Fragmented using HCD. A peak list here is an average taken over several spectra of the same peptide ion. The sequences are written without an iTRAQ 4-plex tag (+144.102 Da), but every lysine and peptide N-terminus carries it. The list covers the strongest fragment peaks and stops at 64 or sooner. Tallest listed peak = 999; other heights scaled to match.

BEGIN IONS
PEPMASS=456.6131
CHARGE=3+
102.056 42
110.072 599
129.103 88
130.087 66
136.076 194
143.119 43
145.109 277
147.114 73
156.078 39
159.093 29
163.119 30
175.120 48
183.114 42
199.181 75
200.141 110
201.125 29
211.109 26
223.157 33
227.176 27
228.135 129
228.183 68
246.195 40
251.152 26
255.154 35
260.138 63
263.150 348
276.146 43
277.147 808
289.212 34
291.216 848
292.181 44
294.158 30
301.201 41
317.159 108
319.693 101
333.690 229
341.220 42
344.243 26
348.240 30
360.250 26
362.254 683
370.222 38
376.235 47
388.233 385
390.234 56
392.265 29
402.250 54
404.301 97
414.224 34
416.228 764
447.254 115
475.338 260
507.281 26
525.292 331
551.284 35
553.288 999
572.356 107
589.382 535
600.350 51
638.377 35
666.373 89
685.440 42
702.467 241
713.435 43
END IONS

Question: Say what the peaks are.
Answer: {"110.072": "imm(H)", "145.109": "whole tag", "199.181": "internal II-CO", "200.141": "internal IN-CO", "223.157": "internal HI-CO", "227.176": "internal II", "228.135": "internal IN", "251.152": "internal HI", "260.138": "b1", "277.147": "b4 2+", "291.216": "y1", "294.158": "internal GVH", "317.159": "b2", "333.690": "b5 2+", "341.220": "internal IIN", "344.243": "y2-H2O", "362.254": "y2", "388.233": "a3", "390.234": "b6 2+", "416.228": "b3", "447.254": "b7 2+", "475.338": "y3", "525.292": "a4", "553.288": "b4", "572.356": "y4-NH3", "589.382": "y4", "638.377": "a5", "666.373": "b5", "685.440": "y5-NH3", "702.467": "y5"}

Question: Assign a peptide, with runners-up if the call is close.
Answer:
  DGVHIINLAK: secure, 99%

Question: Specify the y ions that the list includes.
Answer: y1, y2, y3, y4 and y5.

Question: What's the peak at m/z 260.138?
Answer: m/z 260.138, ion b1, the first residue (D), charge 1+.